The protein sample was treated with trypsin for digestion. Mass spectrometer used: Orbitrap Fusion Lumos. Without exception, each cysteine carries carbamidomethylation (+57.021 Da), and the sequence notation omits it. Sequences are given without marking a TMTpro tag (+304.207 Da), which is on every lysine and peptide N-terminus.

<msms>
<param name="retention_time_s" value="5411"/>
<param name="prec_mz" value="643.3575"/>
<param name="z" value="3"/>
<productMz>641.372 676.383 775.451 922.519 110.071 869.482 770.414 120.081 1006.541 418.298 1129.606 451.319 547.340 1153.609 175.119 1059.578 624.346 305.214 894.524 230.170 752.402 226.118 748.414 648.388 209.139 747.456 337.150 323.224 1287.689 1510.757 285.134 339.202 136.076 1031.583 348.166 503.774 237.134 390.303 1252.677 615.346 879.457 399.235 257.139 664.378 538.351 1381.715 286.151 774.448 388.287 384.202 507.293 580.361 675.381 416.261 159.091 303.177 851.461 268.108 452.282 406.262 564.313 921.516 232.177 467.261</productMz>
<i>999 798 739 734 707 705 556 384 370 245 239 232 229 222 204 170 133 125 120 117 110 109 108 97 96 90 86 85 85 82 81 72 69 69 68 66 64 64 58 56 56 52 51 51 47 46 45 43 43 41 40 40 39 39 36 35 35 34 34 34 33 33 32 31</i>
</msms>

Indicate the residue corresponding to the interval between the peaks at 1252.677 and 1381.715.
Here the gap is 129.038, a match for glutamate (E) with its residue mass of 129.043.

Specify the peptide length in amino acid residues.
Peptide length = 13 residues.

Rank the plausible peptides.
1) IEEVFHVEPQLQR: 99%

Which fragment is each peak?
y(5) (641.372), b(3) (676.383), b(4) (775.451), b(5) (922.519), imm. H (110.071), y(7) (869.482), y(6) (770.414), imm. F (120.081), y(8) (1006.541), b(1) (418.298), b(2) (547.340), y(9) (1153.609), y(1) (175.119), b(6) (1059.578), y(5)-NH3 (624.346), cleaved tag (305.214), a(5) (894.524), y(6)-H2O (752.402), int(PQ) (226.118), a(3) (648.388), int(HV-CO) (209.139), a(4) (747.456), b(8) (1287.689), y(12) (1510.757), int(FH) (285.134), int(PQL) (339.202), a(6) (1031.583), y(8)++ (503.774), int(HV) (237.134), a(1) (390.303), y(10) (1252.677), y(3)-NH3 (399.235), int(FH-CO) (257.139), y(11) (1381.715), y(2)-NH3 (286.151), int(VFH) (384.202), y(3) (416.261), y(2) (303.177), int(PQLQ) (467.261)

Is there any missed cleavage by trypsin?
No missed sites.